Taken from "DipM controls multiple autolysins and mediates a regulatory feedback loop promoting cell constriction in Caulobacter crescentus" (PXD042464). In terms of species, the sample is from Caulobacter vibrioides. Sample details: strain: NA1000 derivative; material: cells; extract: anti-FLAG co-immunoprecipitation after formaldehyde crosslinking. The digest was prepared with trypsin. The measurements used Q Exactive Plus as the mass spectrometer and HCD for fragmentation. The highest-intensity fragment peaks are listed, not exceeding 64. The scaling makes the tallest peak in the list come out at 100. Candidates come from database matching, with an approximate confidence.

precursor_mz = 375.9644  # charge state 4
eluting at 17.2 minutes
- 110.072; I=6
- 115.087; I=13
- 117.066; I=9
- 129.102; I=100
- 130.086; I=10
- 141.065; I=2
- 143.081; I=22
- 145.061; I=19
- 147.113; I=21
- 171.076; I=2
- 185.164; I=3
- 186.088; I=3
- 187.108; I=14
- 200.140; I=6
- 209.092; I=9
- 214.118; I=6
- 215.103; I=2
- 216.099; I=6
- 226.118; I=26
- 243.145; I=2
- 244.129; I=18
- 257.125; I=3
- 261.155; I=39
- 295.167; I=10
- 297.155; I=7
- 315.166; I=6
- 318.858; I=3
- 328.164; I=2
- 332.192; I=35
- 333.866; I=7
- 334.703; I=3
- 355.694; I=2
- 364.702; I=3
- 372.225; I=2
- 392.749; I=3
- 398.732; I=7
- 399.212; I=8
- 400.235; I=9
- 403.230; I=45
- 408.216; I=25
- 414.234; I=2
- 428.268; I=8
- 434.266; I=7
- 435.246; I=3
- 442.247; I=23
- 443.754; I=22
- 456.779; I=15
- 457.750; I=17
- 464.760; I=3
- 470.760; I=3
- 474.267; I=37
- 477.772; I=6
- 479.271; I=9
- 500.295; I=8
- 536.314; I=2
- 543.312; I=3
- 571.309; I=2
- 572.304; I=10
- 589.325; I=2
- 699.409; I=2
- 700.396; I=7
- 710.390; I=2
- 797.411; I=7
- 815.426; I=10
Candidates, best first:
1) SGAKLDKDVIAAANK (near certain)
Mods: none
Precursor mass error: -1.5 ppm
Intensity explained: 69%
Cleavages seen: 11 of 14
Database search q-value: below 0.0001
Protein: D-3-phosphoglycerate dehydrogenase (CCNA_03322, A0A0H3CCT7)
Residues: 52-66
Neutral mass: 1499.828 Da
Interpreted peaks: 147.113 is y1; 261.155 is y2; 332.192 is y3; 403.230 is y4; 474.267 is y5; 145.061 is b2; 216.099 is b3; 572.304 is b6; 700.396 is b7; 815.426 is b8; 408.216 is b8++; 457.750 is b9++; 414.234 is b13+++; 129.102 is y1-H2O; 130.086 is y1-NH3; 243.145 is y2-H2O; 244.129 is y2-NH3; 315.166 is y3-NH3; 797.411 is b8-H2O; 399.212 is b8-H2O++; 117.066 is a2; 115.087 is internal AA-CO; 143.081 is internal AA; 186.088 is internal AN; 187.108 is internal DV-CO; 200.140 is internal AK; 214.118 is internal AAA; 215.103 is internal DV; 257.125 is internal AAN; 328.164 is internal AAAN